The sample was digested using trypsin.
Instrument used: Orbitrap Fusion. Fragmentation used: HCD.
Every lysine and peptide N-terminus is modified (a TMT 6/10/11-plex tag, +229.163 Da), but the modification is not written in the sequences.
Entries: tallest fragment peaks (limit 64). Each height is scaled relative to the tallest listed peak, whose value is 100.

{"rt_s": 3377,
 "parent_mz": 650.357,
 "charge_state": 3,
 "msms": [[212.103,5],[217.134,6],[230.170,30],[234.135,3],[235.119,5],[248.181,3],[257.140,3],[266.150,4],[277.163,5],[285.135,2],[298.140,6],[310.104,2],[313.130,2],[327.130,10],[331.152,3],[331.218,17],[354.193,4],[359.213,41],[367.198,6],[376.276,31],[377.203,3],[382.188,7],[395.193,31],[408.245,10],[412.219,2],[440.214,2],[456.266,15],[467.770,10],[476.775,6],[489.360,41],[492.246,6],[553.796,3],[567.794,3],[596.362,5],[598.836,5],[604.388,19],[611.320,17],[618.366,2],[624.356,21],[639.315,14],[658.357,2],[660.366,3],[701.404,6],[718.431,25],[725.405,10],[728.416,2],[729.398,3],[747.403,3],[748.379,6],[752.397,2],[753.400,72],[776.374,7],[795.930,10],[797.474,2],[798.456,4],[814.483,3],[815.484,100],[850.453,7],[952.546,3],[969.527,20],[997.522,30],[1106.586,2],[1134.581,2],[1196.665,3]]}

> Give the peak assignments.
internal-PN at 212.103 | tag ion at 230.170 | internal-HP at 235.119 | internal-FH-CO at 257.140 | internal-PPA at 266.150 | internal-FH at 285.135 | internal-PAE at 298.140 | internal-PND at 327.130 | a1 at 331.218 | b1 at 359.213 | y1 at 376.276 | internal-PFH at 382.188 | internal-PPAE at 395.193 | y5++ at 408.245 | internal-PNDL at 440.214 | b2 at 456.266 | y6-H2O++ at 467.770 | y6++ at 476.775 | y2 at 489.360 | internal-PPAEP at 492.246 | b8++ at 567.794 | a4 at 596.362 | y8++ at 598.836 | y3 at 604.388 | b4 at 624.356 | internal-PPAEPF at 639.315 | y4-NH3 at 701.404 | y4 at 718.431 | a5 at 725.405 | y11++ at 747.403 | b5 at 753.400 | y12++ at 795.930 | y5-H2O at 797.474 | y5-NH3 at 798.456 | y5 at 815.484 | b6 at 850.453 | y6 at 952.546 | a7 at 969.527 | b7 at 997.522 | a8 at 1106.586 | b8 at 1134.581 | y8 at 1196.665

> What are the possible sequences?
  EPPAEPFHPNDLK [0.99]

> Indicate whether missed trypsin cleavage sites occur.
Missed sites: 0.

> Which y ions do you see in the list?
y1, y2, y3, y4, y5, y6, y8, y11 and y12.

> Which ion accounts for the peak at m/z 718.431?
The identity of the m/z 718.431 peak is y4: the last 4 residues (NDLK), charge 1+.

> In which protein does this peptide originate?
AT29938p (CG32407, Q8T8U3), residues 26 to 38 (not unique: other genes encoding it, 1).